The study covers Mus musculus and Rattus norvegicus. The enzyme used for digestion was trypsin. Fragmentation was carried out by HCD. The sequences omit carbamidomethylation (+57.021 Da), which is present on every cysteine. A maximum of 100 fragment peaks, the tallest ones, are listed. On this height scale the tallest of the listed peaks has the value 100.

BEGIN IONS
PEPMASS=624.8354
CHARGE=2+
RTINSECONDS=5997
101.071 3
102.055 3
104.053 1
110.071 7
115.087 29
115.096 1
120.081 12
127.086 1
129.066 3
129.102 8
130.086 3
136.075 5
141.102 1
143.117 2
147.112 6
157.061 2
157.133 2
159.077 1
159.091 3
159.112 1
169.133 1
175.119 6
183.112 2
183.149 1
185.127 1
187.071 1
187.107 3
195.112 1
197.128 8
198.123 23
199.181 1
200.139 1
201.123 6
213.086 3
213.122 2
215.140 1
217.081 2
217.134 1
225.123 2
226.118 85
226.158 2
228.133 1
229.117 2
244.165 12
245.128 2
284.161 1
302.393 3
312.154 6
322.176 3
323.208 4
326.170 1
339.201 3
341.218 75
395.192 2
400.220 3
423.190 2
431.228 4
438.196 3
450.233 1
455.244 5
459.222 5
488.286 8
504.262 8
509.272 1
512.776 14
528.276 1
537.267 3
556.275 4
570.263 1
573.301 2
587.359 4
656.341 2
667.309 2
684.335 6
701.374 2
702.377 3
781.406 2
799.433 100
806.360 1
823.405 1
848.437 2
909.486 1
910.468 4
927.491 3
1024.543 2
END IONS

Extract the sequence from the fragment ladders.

With a charge of 2+, the precursor at m/z 624.8354 amounts to 1247.656 Da as a neutral molecule.

y ions, from the C-terminus, starting at water plus a proton (19.018):
y1 147.112: +128.094 = K
y2 244.165: +97.053 = P
y3 341.218: +97.053 = P
y4 488.286: +147.068 = F
y5 587.359: +99.073 = V
y6 702.377: +115.018 = D
y7 799.433: +97.056 = P
y8 927.491: +128.058 = Q
y9 1024.543: +97.052 = P
The last y ion falls 224.12 short of MH+, which corresponds to unidentified residues

b-ion series, N-terminus onward, starting at 1.007 (a proton):
b ion 225.123: +224.116 = unidentified residues
b ion 322.176: +97.053 = P
b ion 450.233: +128.057 = Q

From these steps alone: <gap 224.116>PQPDVFPPK.

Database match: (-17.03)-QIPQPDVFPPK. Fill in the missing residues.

- (-17.03)-QI: calculated 224.116, observed 224.116
Whole peptide: calculated 1247.655 Da, measured 1247.656.

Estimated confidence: 99%
Marked peaks: 799.433 [y7], 226.118 [int(PQ)], 341.218 [y3], 198.123 [int(PQ-CO)], 512.776 [y9++], 244.165 [y2], 120.081 [immonium F], 504.262 [y9-NH3++], 488.286 [y4], 129.102 [y1-H2O], 197.128 [a2], 147.112 [y1], 312.154 [int(PDV)], 684.335 [int(PQPDVF)], 459.222 [int(PDVF)], 455.244 [y8-H2O++], 587.359 [y5], 910.468 [y8-NH3], 323.208 [y3-H2O], 556.275 [int(PDVFP)], 400.220 [y7++], 130.086 [y1-NH3], 927.491 [y8], 322.176 [b3], 101.071 [immonium Q], 213.086 [int(PD)], 537.267 [int(PQPDV)], 339.201 [int(IPQ)], 702.377 [y6], 438.196 [int(PQPD)], 1024.543 [y9], 245.128 [int(FP)], 226.158 [y2-H2O], 225.123 [b2], 195.112 [int(PP)], 909.486 [y8-H2O], 217.134 [int(FP-CO)], 450.233 [b4]